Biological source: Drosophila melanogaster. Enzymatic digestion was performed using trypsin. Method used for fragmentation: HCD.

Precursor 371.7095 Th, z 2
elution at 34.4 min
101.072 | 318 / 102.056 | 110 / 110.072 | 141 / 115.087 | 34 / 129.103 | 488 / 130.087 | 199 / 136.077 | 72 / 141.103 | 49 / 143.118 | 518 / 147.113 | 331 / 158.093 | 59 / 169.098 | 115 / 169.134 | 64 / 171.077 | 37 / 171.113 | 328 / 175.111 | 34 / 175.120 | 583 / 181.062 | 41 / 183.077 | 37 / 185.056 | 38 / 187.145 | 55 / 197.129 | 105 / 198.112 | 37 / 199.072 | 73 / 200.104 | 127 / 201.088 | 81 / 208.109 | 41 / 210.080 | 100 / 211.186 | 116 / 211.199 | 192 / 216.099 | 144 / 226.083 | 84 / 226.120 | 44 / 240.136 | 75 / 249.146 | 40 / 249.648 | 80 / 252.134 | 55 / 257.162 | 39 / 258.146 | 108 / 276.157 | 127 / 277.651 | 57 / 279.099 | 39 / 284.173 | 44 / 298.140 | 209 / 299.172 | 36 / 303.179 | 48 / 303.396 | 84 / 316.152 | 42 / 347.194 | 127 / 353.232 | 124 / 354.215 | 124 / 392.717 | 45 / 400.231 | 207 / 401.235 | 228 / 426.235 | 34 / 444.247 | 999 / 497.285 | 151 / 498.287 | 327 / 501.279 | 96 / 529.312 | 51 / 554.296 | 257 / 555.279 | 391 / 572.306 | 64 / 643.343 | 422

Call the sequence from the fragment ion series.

The uncharged mass of the precursor at m/z 371.7095 (2+) is 741.404 Da.

Stepping through the y ions from the C-terminus, beginning from water plus a proton (19.018):
y1 147.113: +128.095 = K
y2 276.157: +129.044 = E
y3 347.194: +71.037 = A
y4 444.247: +97.053 = P
y5 572.306: +128.059 = Q
y6 643.343: +71.037 = A
From the last y ion to the whole peptide (MH+): 99.07 = V

b series | from N-terminus | start H+ (1.007):
b2 171.113: +170.106 = a gap consistent with A + V, or G + L/I
b3 299.172: +128.059 = Q

The peptide VAQPAEK is the match, with a theoretical mass of 741.402 Da.

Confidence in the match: secure, 99%
Peak identities: 147.113 [y1]; 276.157 [y2]; 347.194 [y3]; 444.247 [y4]; 572.306 [y5]; 643.343 [y6]; 171.113 [b2]; 299.172 [b3]; 129.103 [y1-H2O]; 130.087 [y1-NH3]; 258.146 [y2-H2O]; 426.235 [y4-H2O]; 554.296 [y5-H2O]; 555.279 [y5-NH3]; 277.651 [y5-H2O^2+]; 143.118 [a2]; 141.103 [PA-CO internal]; 169.098 [PA internal]; 183.077 [AE-H2O internal]; 200.104 [AQ internal]; 201.088 [AE internal]; 226.120 [QP internal]; 298.140 [PAE internal]; 101.072 [imm. Q]; 102.056 [imm. E]